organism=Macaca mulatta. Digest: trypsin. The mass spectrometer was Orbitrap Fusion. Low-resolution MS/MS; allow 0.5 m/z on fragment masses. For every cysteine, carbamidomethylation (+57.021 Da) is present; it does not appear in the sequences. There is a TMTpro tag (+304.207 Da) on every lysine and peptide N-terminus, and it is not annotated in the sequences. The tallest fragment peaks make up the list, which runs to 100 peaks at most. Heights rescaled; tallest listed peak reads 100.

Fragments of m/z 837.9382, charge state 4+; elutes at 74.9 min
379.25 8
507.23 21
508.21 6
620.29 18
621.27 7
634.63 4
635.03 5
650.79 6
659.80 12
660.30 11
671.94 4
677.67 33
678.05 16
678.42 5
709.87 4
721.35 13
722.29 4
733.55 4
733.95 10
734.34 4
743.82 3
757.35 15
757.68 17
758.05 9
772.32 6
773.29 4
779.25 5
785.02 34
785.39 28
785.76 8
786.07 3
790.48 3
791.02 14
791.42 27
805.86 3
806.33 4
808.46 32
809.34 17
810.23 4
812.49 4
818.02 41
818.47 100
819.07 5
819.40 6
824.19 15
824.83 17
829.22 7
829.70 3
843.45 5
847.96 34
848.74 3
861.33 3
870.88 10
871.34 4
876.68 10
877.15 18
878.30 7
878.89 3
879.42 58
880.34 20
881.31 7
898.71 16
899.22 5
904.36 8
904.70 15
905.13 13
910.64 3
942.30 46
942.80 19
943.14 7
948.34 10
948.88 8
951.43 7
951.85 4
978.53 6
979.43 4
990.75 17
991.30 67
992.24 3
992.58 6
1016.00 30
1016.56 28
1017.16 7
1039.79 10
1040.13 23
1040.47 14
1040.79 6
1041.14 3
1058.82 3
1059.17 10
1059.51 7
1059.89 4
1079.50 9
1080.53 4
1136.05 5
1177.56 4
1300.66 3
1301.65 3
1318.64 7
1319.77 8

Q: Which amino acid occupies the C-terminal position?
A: That is arginine (R).

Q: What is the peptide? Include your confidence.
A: HYSIRPTAGAQEGTQEPAATVASTLQFGR
Confidence: high

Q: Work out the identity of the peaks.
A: y3 379.25, y4 507.23, y5 620.29, y6 721.35, y7 808.46, y8 879.42, y9 978.53, y10 1079.50, y13 1318.64, y13++ 659.80, b15++ 951.43, b16++ 1016.00, b16+++ 677.67, b18+++ 733.95, b19+++ 757.68, b21+++ 824.19, b22+++ 847.96, b25+++ 948.34, b26+++ 991.30, b27+++ 1040.13, b28+++ 1059.17, y13-H2O 1300.66, b6-H2O 1040.47, y7-NH3 or b20+++ 791.42, y4 isotope 508.21, y5 isotope 621.27, y6 isotope 722.29, y7 isotope 809.34, y8 isotope 880.34, y9 isotope 979.43, y10 isotope 1080.53, y13 isotope 1319.77

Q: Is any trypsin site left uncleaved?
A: No site was missed.